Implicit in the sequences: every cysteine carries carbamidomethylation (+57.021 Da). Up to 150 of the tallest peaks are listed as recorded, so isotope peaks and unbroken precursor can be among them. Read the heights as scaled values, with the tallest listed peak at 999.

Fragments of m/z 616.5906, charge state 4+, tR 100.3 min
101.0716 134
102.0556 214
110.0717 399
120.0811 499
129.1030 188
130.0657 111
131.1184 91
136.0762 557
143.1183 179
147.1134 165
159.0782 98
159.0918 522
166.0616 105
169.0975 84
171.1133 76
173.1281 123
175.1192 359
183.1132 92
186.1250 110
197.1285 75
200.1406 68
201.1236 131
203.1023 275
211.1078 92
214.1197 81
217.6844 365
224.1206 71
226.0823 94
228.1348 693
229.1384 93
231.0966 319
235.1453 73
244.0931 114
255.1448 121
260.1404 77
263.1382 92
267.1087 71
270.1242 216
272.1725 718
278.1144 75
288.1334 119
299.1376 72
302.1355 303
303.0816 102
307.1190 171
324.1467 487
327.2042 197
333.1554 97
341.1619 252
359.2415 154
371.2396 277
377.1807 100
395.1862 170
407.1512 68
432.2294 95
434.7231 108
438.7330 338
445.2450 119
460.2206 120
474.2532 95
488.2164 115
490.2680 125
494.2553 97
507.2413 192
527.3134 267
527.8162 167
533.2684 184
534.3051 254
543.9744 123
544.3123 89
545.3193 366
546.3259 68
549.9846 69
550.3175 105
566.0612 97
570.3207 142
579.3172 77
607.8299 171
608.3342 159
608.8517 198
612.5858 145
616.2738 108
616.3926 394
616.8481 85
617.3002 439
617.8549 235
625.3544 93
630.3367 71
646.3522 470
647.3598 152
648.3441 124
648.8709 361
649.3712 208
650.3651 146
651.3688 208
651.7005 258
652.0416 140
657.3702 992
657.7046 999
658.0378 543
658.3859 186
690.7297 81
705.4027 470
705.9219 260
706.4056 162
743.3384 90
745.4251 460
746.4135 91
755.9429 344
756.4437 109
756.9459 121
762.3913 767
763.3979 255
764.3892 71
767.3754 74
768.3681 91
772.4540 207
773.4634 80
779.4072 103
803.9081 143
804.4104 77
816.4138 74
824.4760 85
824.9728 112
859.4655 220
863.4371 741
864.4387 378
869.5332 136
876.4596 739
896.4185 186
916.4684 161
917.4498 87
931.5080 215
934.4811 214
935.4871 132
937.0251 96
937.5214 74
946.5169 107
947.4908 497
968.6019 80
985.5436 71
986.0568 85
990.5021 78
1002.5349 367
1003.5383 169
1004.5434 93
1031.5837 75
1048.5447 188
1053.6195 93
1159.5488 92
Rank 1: WHAVPPQHTLGSVPGSSIALRPR
Confidence: almost certain, 99%
Formula: C111H175N35O29
Explained intensity: 26%
Bonds covered: 10 of 22
Organism: Homo sapiens
Residues the ladder does not order: W1-H2, P6-Q7, T9-L10, G11-V13, P14-R21
Assigned peaks: 175.1192 (y1) | 272.1725 (y2) | 1053.6195 (y10) | 527.3134 (y10(2+)) | 648.8709 (y13(2+)) | 755.9429 (y15(2+)) | 824.4760 (y16(2+)) | 549.9846 (y16(3+)) | 937.0251 (y18(2+)) | 985.5436 (y19(2+)) | 657.3702 (y19(3+)) | 324.1467 (b2) | 395.1862 (b3) | 494.2553 (b4) | 816.4138 (b7) | 255.1448 (y2-NH3) | 101.0716 (immonium Q) | 110.0717 (immonium H) | 159.0918 (immonium W) | 527.8162 (y10(2+) isotope) | 550.3175 (y16(3+) isotope) | 649.3712 (y13(2+) isotope) | 657.7046 (y19(3+) isotope) | 658.0378 (y19(3+) 2nd isotope) | 756.4437 (y15(2+) isotope) | 756.9459 (y15(2+) 2nd isotope) | 824.9728 (y16(2+) isotope) | 937.5214 (y18(2+) isotope)

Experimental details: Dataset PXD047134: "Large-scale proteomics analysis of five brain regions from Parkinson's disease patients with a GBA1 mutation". The biological source of the sample is Homo sapiens. Sample details: material: brain tissue; clinical group: idiopathic Parkinson's disease. The protein sample was treated with trypsin for digestion. Fragmentation by HCD; spectra measured on Q Exactive HF.